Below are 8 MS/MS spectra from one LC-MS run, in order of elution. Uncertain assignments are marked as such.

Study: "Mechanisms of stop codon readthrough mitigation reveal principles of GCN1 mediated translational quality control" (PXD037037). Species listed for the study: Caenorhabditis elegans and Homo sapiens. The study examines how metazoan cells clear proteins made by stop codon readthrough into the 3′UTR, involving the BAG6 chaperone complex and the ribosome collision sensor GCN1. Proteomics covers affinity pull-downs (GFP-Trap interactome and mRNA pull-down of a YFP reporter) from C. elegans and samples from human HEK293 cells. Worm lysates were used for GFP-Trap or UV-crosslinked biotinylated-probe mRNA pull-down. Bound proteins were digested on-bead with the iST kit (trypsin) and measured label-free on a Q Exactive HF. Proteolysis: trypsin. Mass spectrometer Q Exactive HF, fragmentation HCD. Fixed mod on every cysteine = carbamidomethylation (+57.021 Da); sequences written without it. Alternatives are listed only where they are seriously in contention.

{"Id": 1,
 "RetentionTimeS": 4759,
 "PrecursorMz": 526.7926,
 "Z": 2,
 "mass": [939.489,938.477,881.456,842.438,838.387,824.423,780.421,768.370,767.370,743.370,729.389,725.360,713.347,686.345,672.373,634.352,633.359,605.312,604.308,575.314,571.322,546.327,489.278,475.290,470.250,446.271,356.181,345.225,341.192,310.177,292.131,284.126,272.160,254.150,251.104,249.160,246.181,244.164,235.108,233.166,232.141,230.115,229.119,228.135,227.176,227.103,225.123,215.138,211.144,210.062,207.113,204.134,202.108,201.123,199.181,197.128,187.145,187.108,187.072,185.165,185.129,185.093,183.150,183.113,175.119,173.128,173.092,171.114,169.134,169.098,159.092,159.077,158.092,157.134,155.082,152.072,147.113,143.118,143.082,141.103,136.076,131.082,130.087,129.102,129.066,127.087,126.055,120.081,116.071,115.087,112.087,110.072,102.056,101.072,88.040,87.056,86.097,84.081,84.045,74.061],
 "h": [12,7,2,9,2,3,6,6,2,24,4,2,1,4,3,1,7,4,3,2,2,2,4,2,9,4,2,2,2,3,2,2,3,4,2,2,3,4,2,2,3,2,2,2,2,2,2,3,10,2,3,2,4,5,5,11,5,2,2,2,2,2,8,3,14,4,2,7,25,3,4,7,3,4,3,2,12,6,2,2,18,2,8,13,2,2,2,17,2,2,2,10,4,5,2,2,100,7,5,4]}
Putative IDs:
  TGLFSATQVK via the M+1 peak - 85%
Theoretical neutral mass: 1050.5710 Da
Order taken from the database: T1-G2, T7-Q8
Assigned peaks: a(1)+ (74.061), immonium Q-NH3 (84.045), immonium K-NH3 (84.081), immonium L/I (86.097), immonium Q (101.072), immonium F (120.081), y(1)-H2O+ (129.102), y(1)-NH3+ (130.087), a(2)+ (131.082), y(1)+ (147.113), b(2)+ (159.077), a(3)+ (244.164), y(2)+ (246.181), b(3)-H2O+ (254.150), b(3)+ (272.160), y(4)+ (475.290), y(5)+ (546.327), y(6)+ (633.359), y(7)+ (780.421)

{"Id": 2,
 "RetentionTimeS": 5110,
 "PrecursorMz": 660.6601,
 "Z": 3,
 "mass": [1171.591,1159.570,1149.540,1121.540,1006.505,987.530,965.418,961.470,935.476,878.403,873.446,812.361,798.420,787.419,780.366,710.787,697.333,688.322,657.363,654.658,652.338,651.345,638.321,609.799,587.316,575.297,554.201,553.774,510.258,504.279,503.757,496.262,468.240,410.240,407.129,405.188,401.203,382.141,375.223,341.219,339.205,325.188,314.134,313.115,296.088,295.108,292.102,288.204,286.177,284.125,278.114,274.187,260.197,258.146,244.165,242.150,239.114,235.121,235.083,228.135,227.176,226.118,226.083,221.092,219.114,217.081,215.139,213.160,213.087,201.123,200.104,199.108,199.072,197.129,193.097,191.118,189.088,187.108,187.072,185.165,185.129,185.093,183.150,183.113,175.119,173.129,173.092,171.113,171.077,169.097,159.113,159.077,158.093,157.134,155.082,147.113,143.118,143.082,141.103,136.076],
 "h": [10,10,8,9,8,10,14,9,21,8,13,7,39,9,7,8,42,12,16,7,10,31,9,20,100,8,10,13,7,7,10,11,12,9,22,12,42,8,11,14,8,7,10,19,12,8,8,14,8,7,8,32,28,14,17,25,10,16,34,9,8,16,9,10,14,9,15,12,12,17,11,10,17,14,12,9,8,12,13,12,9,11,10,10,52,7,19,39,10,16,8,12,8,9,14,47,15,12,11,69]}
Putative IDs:
  HN(-17.03)GDFVRPISATDPSVER - 75%
Assigned peaks: y(1)-NH3+ (158.093), y(1)+ (175.119), b(2)+ (235.083), b(3)+ (292.102), internal TDP (314.134), b(7)++ (405.188), b(4)+ (407.129), b(9)++ (510.258), b(10)++ (553.774), b(5)+ (554.201), y(5)+ (587.316), precursor-H2O+++ (654.658), b(13)-H2O++ (688.322), b(13)++ (697.333), b(15)-H2O++ (780.366), y(14)++ (787.419), y(16)++ (873.446), y(9)+ (961.470), b(11)-H2O+ (1159.570), y(11)+ (1171.591)

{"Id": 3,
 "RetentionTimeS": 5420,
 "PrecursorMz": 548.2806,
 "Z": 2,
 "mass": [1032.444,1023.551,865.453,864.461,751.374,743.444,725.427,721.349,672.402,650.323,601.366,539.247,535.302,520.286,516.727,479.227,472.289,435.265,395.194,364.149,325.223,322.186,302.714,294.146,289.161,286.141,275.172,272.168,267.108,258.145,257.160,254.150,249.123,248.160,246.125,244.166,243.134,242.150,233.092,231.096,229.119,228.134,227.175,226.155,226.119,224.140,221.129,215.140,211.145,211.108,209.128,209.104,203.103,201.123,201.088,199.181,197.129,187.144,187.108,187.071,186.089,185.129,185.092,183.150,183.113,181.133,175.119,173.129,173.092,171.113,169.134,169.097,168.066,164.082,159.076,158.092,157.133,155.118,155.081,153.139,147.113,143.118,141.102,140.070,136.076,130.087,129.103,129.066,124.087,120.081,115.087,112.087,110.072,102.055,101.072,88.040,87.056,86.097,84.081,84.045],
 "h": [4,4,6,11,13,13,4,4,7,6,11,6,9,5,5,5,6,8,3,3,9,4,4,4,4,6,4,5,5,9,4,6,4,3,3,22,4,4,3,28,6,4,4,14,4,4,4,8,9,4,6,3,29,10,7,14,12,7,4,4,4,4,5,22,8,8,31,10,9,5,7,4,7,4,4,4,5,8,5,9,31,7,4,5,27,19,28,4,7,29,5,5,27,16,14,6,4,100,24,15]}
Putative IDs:
  TELTDFVNR via the M+1 peak - 90%
Theoretical neutral mass: 1093.5404 Da
Order taken from the database: T1-E2, F6-V7
Assigned peaks: immonium E-H2O (84.045), immonium L/I (86.097), immonium N (87.056), immonium D (88.040), immonium E (102.055), immonium R-NH3 (112.087), immonium F (120.081), y(1)-NH3+ (158.092), y(1)+ (175.119), a(2)+ (203.103), b(2)+ (231.096), y(2)+ (289.161), internal TDF (364.149), y(4)+ (535.302), y(5)+ (650.323), y(6)+ (751.374), y(7)+ (864.461)

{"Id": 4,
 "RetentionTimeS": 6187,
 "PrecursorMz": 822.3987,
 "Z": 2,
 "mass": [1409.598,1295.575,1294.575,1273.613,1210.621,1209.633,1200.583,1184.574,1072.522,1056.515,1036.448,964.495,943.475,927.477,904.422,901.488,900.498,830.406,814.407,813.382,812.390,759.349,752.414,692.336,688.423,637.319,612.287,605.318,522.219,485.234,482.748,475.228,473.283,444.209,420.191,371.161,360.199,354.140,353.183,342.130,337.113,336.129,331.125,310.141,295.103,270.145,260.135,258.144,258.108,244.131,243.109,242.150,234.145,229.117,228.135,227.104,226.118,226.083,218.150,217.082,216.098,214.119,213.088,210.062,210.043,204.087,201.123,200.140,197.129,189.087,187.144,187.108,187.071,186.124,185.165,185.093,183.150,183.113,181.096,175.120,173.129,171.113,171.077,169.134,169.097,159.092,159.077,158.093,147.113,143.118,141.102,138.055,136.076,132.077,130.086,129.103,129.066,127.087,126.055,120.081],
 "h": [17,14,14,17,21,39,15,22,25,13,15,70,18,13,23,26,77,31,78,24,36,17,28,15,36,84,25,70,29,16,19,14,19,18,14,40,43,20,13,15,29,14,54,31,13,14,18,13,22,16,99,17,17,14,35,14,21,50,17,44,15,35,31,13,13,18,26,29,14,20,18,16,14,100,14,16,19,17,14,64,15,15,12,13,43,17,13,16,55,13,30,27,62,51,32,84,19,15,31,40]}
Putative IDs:
  SENLQEIP(+15.99)EDIANR - 65%
Assigned peaks: y(1)-NH3+ (158.093), y(1)+ (175.120), a(2)+ (189.087), b(2)+ (217.082), b(3)+ (331.125), y(3)+ (360.199), b(4)+ (444.209), y(4)+ (473.283), y(7)-H2O+ (812.390), precursor-H2O++ (813.382), y(7)+ (830.406), y(8)+ (943.475), y(9)+ (1072.522), y(10)+ (1200.583)

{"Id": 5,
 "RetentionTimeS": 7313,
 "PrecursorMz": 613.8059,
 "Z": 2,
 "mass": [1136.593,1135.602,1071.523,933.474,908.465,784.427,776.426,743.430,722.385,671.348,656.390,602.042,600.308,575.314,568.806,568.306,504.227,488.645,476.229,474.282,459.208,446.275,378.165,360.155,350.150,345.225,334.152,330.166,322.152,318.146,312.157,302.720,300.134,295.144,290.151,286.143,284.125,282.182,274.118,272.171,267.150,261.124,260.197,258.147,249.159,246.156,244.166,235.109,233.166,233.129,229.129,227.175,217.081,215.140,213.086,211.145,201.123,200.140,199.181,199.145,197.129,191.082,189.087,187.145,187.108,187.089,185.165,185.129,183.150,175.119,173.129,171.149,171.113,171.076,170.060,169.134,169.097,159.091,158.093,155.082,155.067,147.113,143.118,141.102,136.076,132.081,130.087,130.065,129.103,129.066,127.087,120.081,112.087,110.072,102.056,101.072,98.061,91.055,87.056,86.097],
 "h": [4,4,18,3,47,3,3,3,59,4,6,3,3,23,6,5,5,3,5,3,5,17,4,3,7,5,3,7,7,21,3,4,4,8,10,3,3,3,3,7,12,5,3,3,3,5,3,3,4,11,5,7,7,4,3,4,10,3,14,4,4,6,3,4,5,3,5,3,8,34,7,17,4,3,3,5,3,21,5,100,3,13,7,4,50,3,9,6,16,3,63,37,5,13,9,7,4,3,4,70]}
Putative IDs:
  GPYWFETVAR via the M+1 peak - 99%
Theoretical neutral mass: 1224.5928 Da
Order taken from the database: G1-P2
Assigned peaks: immonium E (102.056), immonium R-NH3 (112.087), immonium F (120.081), a(2)+ (127.087), immonium Y (136.076), internal VA-CO (143.118), b(2)+ (155.082), y(1)-NH3+ (158.093), immonium W (159.091), internal VA (171.113), internal TV-CO (173.129), y(1)+ (175.119), internal TV (201.123), y(2)-NH3+ (229.129), internal PY-CO (233.129), y(2)+ (246.156), internal PY (261.124), a(3)+ (290.151), b(3)-H2O+ (300.134), internal ETV-H2O (312.157), b(3)+ (318.146), internal ETV (330.166), y(3)+ (345.225), internal YW (350.150), internal FET-H2O (360.155), internal FET (378.165), y(4)+ (446.275), a(4)+ (476.229), b(4)+ (504.227), y(5)+ (575.314), y(6)+ (722.385), y(7)+ (908.465), y(8)+ (1071.523)

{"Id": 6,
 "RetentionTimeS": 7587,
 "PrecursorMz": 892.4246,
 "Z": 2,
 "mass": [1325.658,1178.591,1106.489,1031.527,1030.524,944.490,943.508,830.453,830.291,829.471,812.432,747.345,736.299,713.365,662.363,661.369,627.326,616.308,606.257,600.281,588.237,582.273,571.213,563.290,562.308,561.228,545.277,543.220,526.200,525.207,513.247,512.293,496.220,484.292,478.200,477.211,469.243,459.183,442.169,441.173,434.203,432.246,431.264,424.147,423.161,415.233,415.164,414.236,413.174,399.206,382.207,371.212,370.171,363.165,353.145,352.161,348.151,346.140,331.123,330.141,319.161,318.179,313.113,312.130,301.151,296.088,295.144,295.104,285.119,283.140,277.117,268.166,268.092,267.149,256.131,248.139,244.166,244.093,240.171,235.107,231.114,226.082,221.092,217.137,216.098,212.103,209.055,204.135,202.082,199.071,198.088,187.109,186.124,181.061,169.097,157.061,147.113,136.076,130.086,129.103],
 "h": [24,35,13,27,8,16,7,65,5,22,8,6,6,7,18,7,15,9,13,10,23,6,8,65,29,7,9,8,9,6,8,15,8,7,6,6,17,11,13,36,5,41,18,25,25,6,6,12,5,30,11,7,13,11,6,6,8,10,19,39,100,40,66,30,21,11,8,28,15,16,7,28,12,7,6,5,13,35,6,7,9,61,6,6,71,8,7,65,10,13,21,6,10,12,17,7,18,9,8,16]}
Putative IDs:
  ENSQFFSNPAVMIN(+0.98)GK - 95%
Theoretical neutral mass: 1782.8247 Da
Order taken from the database: E1-N2, P9-A10
Assigned peaks: y(1)-H2O+ (129.103), y(1)-NH3+ (130.086), y(1)+ (147.113), internal PA (169.097), y(2)-H2O+ (186.124), y(2)-NH3+ (187.109), internal NS (202.082), y(2)+ (204.135), internal NP (212.103), a(2)+ (216.098), b(2)-H2O+ (226.082), internal VM (231.114), internal FS (235.107), b(2)+ (244.093), internal FF-CO (267.149), internal PAV (268.166), internal NPA (283.140), internal FF (295.144), y(3)-H2O+ (301.151), internal NSQ-H2O (312.130), b(3)-H2O+ (313.113), y(3)+ (319.161), internal NSQ (330.141), b(3)+ (331.123), internal SQF (363.165), internal SNPA (370.171), internal NPAV (382.207), internal PAVM (399.206), y(4)-H2O+ (414.236), y(4)+ (432.246), b(4)-H2O+ (441.173), b(4)+ (459.183), internal NSQF (477.211), internal FFSN (496.220), internal PAVMI (512.293), y(5)+ (563.290), b(5)-H2O+ (588.237), b(5)+ (606.257), y(6)+ (662.363), b(6)-NH3+ (736.299), y(8)+ (830.453), y(9)+ (944.490), y(10)+ (1031.527), y(11)+ (1178.591), y(12)+ (1325.658)

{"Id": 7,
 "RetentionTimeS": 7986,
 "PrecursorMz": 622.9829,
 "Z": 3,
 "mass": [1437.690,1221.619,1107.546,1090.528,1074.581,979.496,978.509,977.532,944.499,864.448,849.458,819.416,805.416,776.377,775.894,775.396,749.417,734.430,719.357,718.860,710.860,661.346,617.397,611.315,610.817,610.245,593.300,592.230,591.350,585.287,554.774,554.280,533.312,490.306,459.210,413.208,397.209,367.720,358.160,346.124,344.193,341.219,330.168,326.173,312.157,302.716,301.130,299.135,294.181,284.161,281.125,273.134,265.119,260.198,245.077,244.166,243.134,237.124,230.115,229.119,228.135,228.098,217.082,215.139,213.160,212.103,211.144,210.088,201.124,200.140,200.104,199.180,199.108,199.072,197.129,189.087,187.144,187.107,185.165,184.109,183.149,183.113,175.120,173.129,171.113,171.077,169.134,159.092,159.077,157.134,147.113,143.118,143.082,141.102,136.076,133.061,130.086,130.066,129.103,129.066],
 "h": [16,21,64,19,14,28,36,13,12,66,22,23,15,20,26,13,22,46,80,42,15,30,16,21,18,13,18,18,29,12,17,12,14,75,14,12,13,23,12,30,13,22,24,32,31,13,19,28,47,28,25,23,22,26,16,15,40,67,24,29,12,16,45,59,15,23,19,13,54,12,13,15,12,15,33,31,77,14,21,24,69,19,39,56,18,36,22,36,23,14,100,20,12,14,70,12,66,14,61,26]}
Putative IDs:
  AGTSIDTIEEDFRNGLK via the M+1 peak - 99%
Theoretical neutral mass: 1864.9167 Da
Order taken from the database: A1-G2, R13-G15
Assigned peaks: b(2)+ (129.066), y(1)-H2O+ (129.103), y(1)-NH3+ (130.086), y(1)+ (147.113), b(3)-H2O+ (212.103), b(3)+ (230.115), y(2)+ (260.198), y(5)++ (294.181), b(4)-H2O+ (299.135), internal IDT-H2O (312.157), internal IDT (330.168), y(6)++ (367.720), internal DTIE (459.210), y(9)++ (554.280), y(10)++ (610.817), y(10)++ 13C (611.315), y(11)++ (661.346), y(12)++ (718.860), y(12)++ 13C (719.357), y(6)+ (734.430), y(13)++ (775.396), y(13)++ 13C (775.894), y(7)+ (849.458), y(8)+ (978.509), y(9)-NH3+ (1090.528), y(9)+ (1107.546)

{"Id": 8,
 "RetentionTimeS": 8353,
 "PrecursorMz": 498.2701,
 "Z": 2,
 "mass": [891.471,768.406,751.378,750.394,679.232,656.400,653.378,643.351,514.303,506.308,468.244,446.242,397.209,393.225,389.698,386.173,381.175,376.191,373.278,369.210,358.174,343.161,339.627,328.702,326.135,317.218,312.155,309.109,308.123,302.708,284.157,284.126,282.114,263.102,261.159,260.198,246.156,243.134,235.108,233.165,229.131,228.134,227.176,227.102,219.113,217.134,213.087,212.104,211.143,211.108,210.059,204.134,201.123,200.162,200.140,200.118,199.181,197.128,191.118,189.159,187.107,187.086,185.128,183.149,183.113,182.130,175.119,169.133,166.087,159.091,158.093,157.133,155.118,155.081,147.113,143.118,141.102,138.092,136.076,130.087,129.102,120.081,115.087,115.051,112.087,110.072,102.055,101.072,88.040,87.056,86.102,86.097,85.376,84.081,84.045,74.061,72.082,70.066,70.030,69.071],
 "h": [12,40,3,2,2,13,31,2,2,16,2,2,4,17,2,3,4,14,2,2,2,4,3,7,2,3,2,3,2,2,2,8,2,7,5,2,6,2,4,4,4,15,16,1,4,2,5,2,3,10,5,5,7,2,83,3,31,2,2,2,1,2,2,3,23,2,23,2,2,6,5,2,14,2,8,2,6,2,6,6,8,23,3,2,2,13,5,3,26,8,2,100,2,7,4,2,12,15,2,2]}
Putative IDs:
  NLN(+0.98)FLFAR - 99%
Theoretical neutral mass: 994.5236 Da
Order taken from the database: N1-L2
Assigned peaks: immonium L/I (86.097), a(1)+ (87.056), immonium R-NH3 (112.087), immonium F (120.081), y(1)-NH3+ (158.093), y(1)+ (175.119), internal FA-CO (191.118), a(2)+ (200.140), b(2)-NH3+ (211.108), internal FA (219.113), b(2)+ (228.134), y(2)-NH3+ (229.131), internal FL-CO (233.165), internal N(+0.98)F-CO (235.108), y(2)+ (246.156), internal FL (261.159), internal N(+0.98)F (263.102), b(3)-NH3+ (326.135), b(3)+ (343.161), y(3)+ (393.225), y(4)+ (506.308), y(5)+ (653.378), y(6)-NH3+ (751.378), y(6)+ (768.406)